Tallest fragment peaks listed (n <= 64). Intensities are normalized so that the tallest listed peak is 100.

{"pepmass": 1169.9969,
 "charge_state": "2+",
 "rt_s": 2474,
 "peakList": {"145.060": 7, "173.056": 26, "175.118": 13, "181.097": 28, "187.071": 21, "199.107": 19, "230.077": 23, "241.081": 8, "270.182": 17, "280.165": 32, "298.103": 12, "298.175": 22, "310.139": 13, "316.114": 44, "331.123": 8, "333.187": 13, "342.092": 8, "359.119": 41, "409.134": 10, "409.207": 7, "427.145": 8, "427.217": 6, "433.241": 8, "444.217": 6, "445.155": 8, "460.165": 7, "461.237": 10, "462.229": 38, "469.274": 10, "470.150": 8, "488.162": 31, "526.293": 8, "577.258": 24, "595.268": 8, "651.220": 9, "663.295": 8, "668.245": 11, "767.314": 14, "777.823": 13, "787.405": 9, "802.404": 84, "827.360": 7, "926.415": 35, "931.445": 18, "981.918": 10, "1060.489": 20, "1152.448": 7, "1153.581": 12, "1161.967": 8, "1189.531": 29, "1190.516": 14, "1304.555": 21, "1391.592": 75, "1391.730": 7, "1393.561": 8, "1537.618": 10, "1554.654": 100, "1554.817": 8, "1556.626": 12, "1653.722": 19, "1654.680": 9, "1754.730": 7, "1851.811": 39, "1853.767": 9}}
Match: (carb)-EGEEPTVYSDEEEPKDESAR 99%
PTMs: carbamylation on the N-terminus
Formula: C95H143N25O44
Precursor error: +3.1 ppm
Share of listed intensity explained: 80%
Protein: Membrane-associated progesterone receptor component 1 (PGRMC1, O00264)
Residues: 173-192
Protein's organism: Homo sapiens
Precursor neutral mass: 2337.979 Da
What each peak is:
  175.118 y1
  333.187 y3
  462.229 y4
  577.258 y5
  802.404 y7
  931.445 y8
  1060.489 y9
  1189.531 y10
  595.268 y10^2
  1304.555 y11
  1391.592 y12
  1554.654 y13
  777.823 y13^2
  1653.722 y14
  827.360 y14^2
  1851.811 y16
  926.415 y16^2
  173.056 b1
  230.077 b2
  359.119 b3
  488.162 b4
  444.217 y4-18
  1537.618 y13-17
  470.150 b4-18
  668.245 b6-18
  767.314 b7-18
  145.060 a1
  331.123 a3
  460.165 a4
  181.097 PT-18 internal
  187.071 GE internal
  199.107 PT internal
  280.165 PTV-18 internal
  298.103 GEE-18 internal
  298.175 PTV internal
  316.114 GEE internal
  427.217 EPTV internal
  461.237 PTVY internal
  663.295 PTVYSD internal

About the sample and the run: The sample was taken from Homo sapiens. The digesting enzyme was trypsin. Fragmentation was done with HCD.